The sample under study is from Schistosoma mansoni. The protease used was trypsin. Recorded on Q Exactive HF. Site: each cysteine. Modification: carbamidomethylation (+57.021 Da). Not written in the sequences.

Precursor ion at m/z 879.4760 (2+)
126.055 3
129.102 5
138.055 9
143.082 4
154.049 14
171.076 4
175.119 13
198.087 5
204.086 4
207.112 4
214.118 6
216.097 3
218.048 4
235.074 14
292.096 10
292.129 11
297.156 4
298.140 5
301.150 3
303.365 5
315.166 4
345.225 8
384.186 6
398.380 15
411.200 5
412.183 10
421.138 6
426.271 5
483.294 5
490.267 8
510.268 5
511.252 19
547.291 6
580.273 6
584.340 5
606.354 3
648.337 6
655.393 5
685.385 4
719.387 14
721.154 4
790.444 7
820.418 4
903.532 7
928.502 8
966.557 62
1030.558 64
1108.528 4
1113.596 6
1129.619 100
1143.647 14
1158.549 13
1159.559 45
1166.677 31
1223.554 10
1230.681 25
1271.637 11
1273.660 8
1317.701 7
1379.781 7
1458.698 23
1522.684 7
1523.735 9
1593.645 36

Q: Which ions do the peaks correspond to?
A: 490.267: y4 | 547.291: y5 +G | 648.337: y6 +T | 820.418: y8 +AT | 1030.558: y10 +PL | 1143.647: y11 +L | 1230.681: y12 +S | 216.097: b2 +QS | 315.166: b3 +V | 129.102: y1-H2O | 426.271: y4-CH4SO | 483.294: y5-CH4SO | 584.340: y6-CH4SO | 685.385: y7-CH4SO | 966.557: y10-CH4SO | 1166.677: y12-CH4SO | 1379.781: y14-CH4SO | 198.087: b2-H2O | 297.156: b3-H2O | 298.140: b3-NH3 | 411.200: b4-H2O | 412.183: b4-NH3 | 510.268: b5-H2O | 511.252: b5-NH3 | 301.150: internal SVN

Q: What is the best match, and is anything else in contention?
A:
1. QSVNVSLPLATTGPVM[Oxidation]K, 99%
Another precursor seems to contribute: SM[Oxidation]GEIDDCINM[Oxidation]LAVR (2+, m/z 878.39): 175.119: y1 | 235.074: b2 | 292.096: b3 | 345.225: y3 | 421.138: b4 | 719.387: y6